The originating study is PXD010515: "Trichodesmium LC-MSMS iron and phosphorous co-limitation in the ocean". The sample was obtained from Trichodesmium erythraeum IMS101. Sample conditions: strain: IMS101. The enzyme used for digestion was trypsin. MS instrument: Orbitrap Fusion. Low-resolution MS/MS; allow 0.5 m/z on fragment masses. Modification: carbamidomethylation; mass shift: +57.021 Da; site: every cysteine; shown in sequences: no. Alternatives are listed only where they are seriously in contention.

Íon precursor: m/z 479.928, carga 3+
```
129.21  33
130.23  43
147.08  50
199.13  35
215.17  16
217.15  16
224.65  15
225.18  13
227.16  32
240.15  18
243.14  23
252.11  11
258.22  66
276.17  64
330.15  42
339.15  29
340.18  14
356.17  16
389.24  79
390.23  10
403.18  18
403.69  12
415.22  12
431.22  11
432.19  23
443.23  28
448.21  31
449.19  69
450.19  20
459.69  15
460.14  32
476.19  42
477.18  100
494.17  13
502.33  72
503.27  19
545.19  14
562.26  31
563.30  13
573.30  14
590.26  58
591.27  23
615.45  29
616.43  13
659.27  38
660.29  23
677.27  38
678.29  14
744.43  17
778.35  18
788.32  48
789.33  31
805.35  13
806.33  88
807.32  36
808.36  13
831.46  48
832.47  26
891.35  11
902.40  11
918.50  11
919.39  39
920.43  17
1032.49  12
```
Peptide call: QNNHISELLLEK
ID confidence: 0.99
PTMs: none
Elemental formula: C62H104N18O21
From protein: Uncharacterized protein (Tery_3159, Q10ZN7)
Protein's organism: Trichodesmium erythraeum
Measured neutral mass: 1436.762 Da
Fragment assignments:
```
129.21  33 (?)
130.23  43 (?)
147.08  50 (y1+)
199.13  35 (?)
215.17  16 (a2+)
217.15  16 (?)
224.65  15 (?)
225.18  13 (b2-H2O+)
227.16  32 (?)
240.15  18 (?)
243.14  23 (b2+)
252.11  11 (?)
258.22  66 (?)
276.17  64 (y2+)
330.15  42 (?)
339.15  29 (?)
340.18  14 (?)
356.17  16 (?)
389.24  79 (y3+)
390.23  10 (y3+ iso1)
403.18  18 (b7-H2O++)
403.69  12 (?)
415.22  12 (?)
431.22  11 (?)
432.19  23 (?)
443.23  28 (?)
448.21  31 (?)
449.19  69 (?)
450.19  20 (?)
459.69  15 (b8-H2O++)
460.14  32 (?)
476.19  42 (b4-H2O+)
477.18  100 (b4-NH3+)
494.17  13 (b4+)
502.33  72 (y4+)
503.27  19 (y4+ iso1)
545.19  14 (?)
562.26  31 (?)
563.30  13 (?)
573.30  14 (?)
590.26  58 (b5-NH3+)
591.27  23 (b5-NH3+ iso1)
615.45  29 (y5+)
616.43  13 (y5+ iso1)
659.27  38 (?)
660.29  23 (?)
677.27  38 (?)
678.29  14 (?)
744.43  17 (y6+)
778.35  18 (?)
788.32  48 (?)
789.33  31 (?)
805.35  13 (b7-H2O+)
806.33  88 (?)
807.32  36 (?)
808.36  13 (?)
831.46  48 (y7+)
832.47  26 (y7+ iso1)
891.35  11 (?)
902.40  11 (?)
918.50  11 (?)
919.39  39 (?)
920.43  17 (?)
1032.49  12 (?)
```